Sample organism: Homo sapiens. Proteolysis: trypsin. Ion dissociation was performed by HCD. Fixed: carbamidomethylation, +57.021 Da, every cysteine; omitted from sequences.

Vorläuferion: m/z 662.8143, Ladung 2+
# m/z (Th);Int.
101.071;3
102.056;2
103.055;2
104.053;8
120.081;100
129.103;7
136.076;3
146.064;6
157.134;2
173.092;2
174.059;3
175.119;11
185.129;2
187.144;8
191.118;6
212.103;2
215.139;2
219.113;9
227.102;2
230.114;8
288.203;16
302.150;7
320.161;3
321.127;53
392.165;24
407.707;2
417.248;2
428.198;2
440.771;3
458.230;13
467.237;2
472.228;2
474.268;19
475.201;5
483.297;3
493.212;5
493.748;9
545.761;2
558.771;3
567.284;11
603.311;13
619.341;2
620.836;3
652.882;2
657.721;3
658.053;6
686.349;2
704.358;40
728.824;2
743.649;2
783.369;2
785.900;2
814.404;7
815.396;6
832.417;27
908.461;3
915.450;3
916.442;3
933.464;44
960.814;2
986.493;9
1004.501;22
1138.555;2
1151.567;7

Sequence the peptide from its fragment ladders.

At charge 2+, a precursor m/z of 662.8143 gives a neutral mass of 1323.614 Da.

The y ions, taken from the C-terminus, build up from water plus a proton (19.018):
y1 175.119: +156.101 = R
y2 288.203: +113.084 = L/I
y3 417.248: +129.045 = E
y4 474.268: +57.020 = G
y5 603.311: +129.043 = E
y6 704.358: +101.047 = T
y7 832.417: +128.059 = Q
y8 933.464: +101.047 = T
y9 1004.501: +71.037 = A
y10 1151.567: +147.066 = F
MH+ minus the last y ion: 173.05 = M with the terminal +42.01

For the b series, read from the N-terminus and start from a proton (1.007):
b1 174.059: +173.052 = M with the terminal +42.01
b2 321.127: +147.068 = F
b3 392.165: +71.038 = A
b4 493.212: +101.047 = T

The matched peptide reads [+42.0106]-MFATQTEGELR and has a calculated mass of 1323.613 Da. Caveat: nothing in these steps tells L from I.

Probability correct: 0.99
Peak identities:
120.081  immonium F
321.127  b2
933.464  y8
704.358  y6
832.417  y7
392.165  b3
1004.501  y9
474.268  y4
288.203  y2
458.230  y8-H2O++
603.311  y5
175.119  y1
567.284  y10-H2O++
986.493  y9-H2O
493.748  y9-H2O++
219.113  internal-FA
230.114  internal-TQ
104.053  immonium M
1151.567  y10
302.150  internal-FAT-H2O
814.404  y7-H2O
146.064  a1
191.118  internal-FA-CO
815.396  y7-NH3
493.212  b4
475.201  b4-H2O
174.059  b1
915.450  y8-H2O
320.161  internal-FAT
916.442  y8-NH3
101.071  immonium Q
212.103  internal-TQ-H2O
407.707  y7-H2O++
173.092  internal-AT
686.349  y6-H2O
467.237  y8++
102.056  immonium E
417.248  y3